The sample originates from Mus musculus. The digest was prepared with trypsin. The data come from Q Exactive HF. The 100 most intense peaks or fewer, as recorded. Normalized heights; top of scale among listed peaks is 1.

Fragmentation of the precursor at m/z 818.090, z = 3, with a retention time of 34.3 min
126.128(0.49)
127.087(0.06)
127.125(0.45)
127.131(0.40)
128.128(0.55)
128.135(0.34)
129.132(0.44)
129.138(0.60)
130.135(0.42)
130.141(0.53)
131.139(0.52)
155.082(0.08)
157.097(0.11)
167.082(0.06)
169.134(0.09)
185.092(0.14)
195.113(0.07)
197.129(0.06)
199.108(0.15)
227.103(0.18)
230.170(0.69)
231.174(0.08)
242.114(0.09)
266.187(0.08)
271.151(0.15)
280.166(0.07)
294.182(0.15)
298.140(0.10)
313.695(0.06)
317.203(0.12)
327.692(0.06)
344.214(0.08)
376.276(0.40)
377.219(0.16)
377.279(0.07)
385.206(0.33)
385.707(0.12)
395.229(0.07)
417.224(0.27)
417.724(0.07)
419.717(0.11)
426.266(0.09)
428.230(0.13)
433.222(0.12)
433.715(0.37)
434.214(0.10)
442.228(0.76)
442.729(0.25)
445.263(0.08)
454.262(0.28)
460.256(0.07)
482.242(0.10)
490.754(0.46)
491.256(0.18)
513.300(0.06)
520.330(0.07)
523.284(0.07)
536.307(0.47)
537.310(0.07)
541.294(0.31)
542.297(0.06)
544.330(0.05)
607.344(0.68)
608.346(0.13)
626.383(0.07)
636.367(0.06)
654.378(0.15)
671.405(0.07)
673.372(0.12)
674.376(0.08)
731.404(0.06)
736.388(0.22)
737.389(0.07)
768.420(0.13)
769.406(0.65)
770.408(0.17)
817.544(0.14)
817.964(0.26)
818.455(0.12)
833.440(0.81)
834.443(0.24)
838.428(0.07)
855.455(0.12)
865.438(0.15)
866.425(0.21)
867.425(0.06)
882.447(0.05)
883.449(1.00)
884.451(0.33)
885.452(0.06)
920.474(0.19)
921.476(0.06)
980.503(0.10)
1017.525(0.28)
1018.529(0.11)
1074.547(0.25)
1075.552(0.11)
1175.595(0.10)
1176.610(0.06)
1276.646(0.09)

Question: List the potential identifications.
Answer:
- [TMT6plex]-SHSLDNPPVTTGPSPEAC[Carbamidomethyl]K[TMT6plex], 0.99

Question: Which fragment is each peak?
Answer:
m/z 376.276: y1+
m/z 536.307: y2+
m/z 607.344: y3+
m/z 736.388: y4+
m/z 833.440: y5+
m/z 417.224: y5++
m/z 920.474: y6+
m/z 1017.525: y7+
m/z 1074.547: y8+
m/z 1175.595: y9+
m/z 1276.646: y10+
m/z 317.203: b1+
m/z 454.262: b2+
m/z 541.294: b3+
m/z 271.151: b3++
m/z 654.378: b4+
m/z 327.692: b4++
m/z 769.406: b5+
m/z 385.206: b5++
m/z 883.449: b6+
m/z 442.228: b6++
m/z 980.503: b7+
m/z 490.754: b7++
m/z 523.284: b3-H2O+
m/z 636.367: b4-H2O+
m/z 865.438: b6-H2O+
m/z 866.425: b6-NH3+
m/z 433.222: b6-H2O++
m/z 433.715: b6-NH3++
m/z 482.242: b7-NH3++
m/z 426.266: a2+
m/z 513.300: a3+
m/z 626.383: a4+
m/z 855.455: a6+
m/z 127.087: internal-GP-CO
m/z 155.082: internal-GP
m/z 157.097: internal-PS-CO
m/z 167.082: internal-PS-H2O
m/z 169.134: internal-PV-CO
m/z 185.092: internal-PS
m/z 195.113: internal-PP
m/z 197.129: internal-PV
m/z 199.108: internal-PE-CO
m/z 227.103: internal-PE
m/z 242.114: internal-GPS
m/z 294.182: internal-PPV
m/z 298.140: internal-PEA
m/z 395.229: internal-PPVT
m/z 230.170: tag ion
m/z 126.128: reporter
m/z 127.125: reporter
m/z 127.131: reporter
m/z 128.128: reporter
m/z 128.135: reporter
m/z 129.132: reporter
m/z 129.138: reporter
m/z 130.135: reporter
m/z 130.141: reporter
m/z 131.139: reporter
m/z 231.174: tag ion 13C
m/z 377.279: y1+ 13C
m/z 385.707: b5++ 13C
m/z 417.724: y5++ 13C
m/z 434.214: b6-NH3++ 13C
m/z 442.729: b6++ 13C
m/z 491.256: b7++ 13C
m/z 537.310: y2+ 13C
m/z 542.297: b3+ 13C
m/z 608.346: y3+ 13C
m/z 737.389: y4+ 13C
m/z 770.408: b5+ 13C
m/z 834.443: y5+ 13C
m/z 867.425: b6-NH3+ 13C
m/z 884.451: b6+ 13C
m/z 885.452: b6+ 13C2
m/z 921.476: y6+ 13C
m/z 1018.529: y7+ 13C
m/z 1075.552: y8+ 13C